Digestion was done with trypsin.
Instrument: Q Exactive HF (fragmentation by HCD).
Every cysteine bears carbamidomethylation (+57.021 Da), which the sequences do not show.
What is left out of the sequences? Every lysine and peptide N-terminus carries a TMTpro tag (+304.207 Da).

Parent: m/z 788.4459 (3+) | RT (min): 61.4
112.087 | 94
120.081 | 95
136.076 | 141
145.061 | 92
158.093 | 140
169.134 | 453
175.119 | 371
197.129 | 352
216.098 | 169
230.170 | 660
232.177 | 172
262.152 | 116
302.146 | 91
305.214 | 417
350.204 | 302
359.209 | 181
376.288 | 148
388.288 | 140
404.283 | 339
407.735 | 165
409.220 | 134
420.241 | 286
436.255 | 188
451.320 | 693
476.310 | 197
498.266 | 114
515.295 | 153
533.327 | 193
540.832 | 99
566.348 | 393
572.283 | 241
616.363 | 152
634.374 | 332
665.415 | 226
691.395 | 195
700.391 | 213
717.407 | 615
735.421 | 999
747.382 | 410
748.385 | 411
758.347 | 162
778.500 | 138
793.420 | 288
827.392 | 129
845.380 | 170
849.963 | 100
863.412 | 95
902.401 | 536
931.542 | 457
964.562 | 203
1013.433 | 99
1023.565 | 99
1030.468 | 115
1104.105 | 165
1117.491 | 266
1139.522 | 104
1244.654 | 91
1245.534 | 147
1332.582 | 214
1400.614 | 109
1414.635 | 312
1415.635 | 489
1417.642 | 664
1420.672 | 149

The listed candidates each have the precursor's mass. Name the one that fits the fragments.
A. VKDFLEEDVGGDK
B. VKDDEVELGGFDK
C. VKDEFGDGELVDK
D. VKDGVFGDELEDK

Choice C, VKDEFGDGELVDK.

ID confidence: 99%
What each peak is: {"Imm-F": 120.081, "intact tag": 305.214, "a(1)": 376.288, "b(1)": 404.283, "y(1)": 451.320, "b(3)++": 476.310, "b(4)++": 540.832, "y(2)": 566.348, "y(3)": 665.415, "b(7)++": 700.391, "y(4)": 778.500, "b(9)++": 793.420, "b(10)++": 849.963, "y(6)": 964.562}